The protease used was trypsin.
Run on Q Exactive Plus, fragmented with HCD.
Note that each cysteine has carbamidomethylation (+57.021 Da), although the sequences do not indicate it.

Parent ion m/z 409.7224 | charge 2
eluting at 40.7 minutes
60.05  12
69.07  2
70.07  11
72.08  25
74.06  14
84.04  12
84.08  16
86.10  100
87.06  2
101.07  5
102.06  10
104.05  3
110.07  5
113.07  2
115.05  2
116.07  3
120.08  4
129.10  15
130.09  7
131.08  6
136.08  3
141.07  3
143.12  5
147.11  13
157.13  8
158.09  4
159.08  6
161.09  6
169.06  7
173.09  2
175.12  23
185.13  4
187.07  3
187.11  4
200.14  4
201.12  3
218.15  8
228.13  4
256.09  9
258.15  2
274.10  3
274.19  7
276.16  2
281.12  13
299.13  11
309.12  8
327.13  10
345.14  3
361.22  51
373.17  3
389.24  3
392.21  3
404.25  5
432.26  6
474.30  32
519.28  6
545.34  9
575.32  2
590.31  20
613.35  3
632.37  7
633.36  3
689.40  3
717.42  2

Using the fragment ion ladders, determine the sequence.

The 2+ precursor at m/z 409.7224 corresponds to a neutral mass of 817.430 Da.

y ladder, read from the C-terminal end, beginning with water plus a proton (19.018):
y1 175.12: +156.10 = R
y2 274.19: +99.07 = V
y3 361.22: +87.03 = S
y4 474.30: +113.08 = L/I
y5 545.34: +71.04 = A
y6 632.37: +87.03 = S
y7 689.40: +57.03 = G
What is left from the last y ion to MH+: 129.04 = E

b ions: N-terminus first, starting mass one proton (1.007):
b 187.07: +186.06 = tentatively W, or A + D, or E + G, order unknown
b 274.10: +87.03 = S
b 345.14: +71.04 = A

The matched peptide reads EGSALSVR and has a calculated mass of 817.429 Da. The masses do not tell L from I, so that choice is not read from the ladders.

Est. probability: 99%
Assignments:
- imm L/I, 86.10
- y3+, 361.22
- y4+, 474.30
- imm V, 72.08
- y1+, 175.12
- imm E-H2O, 84.04
- imm S, 60.05
- a1+, 102.06
- b4-H2O+, 327.13
- b3-H2O+, 256.09
- y5+, 545.34
- internal-AL-CO, 157.13
- b2-H2O+, 169.06
- y2+, 274.19
- y6+, 632.37
- a2+, 159.08
- internal-AL, 185.13
- internal-SV, 187.11
- y1-NH3+, 158.09
- b2+, 187.07
- b4+, 345.14
- b3+, 274.10
- y7+, 689.40
- internal-LS, 201.12